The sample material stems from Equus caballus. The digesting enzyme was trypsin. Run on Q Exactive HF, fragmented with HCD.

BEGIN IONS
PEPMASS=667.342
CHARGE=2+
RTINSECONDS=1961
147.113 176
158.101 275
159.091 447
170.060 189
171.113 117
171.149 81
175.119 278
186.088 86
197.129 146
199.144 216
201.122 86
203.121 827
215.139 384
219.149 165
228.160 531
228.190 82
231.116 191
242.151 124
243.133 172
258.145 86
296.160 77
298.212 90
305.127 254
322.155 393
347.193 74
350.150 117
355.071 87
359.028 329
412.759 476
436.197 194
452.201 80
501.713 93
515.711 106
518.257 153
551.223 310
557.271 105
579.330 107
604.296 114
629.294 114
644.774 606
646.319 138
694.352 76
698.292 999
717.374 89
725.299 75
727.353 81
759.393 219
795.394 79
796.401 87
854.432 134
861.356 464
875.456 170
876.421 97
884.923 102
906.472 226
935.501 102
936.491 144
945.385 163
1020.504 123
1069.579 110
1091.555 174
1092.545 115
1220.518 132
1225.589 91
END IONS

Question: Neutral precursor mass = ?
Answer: It comes to 1332.669 Da, via (m/z − 1.00728) × 2.

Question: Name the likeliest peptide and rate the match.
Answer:
#1 ELANFLQNEQK	99%

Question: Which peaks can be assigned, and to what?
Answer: a(2) at 215.139 | y(7) at 906.472 | y(6) at 759.393 | y(1) at 147.113 | y(9) at 1091.555 | b(2) at 243.133 | y(4) at 518.257 | y(5) at 646.319 | y(8) at 1020.504 | y(5)-NH3 at 629.294 | b(5)-H2O at 557.271 | y(2)-NH3 at 258.145 | b(3)-H2O at 296.160

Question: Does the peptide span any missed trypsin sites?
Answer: No missed sites.

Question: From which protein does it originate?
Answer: Protein S100-A9 (LOC100061598, A0A9L0SI33), residues 64 to 74; the same sequence is also encoded elsewhere (other genes: 1).

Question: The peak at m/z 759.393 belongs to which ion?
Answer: m/z 759.393 is due to y(6), that is, the last 6 residues (LQNEQK), charge 1+.

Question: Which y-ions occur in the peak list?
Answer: y1, y4, y5, y6, y7, y8 and y9.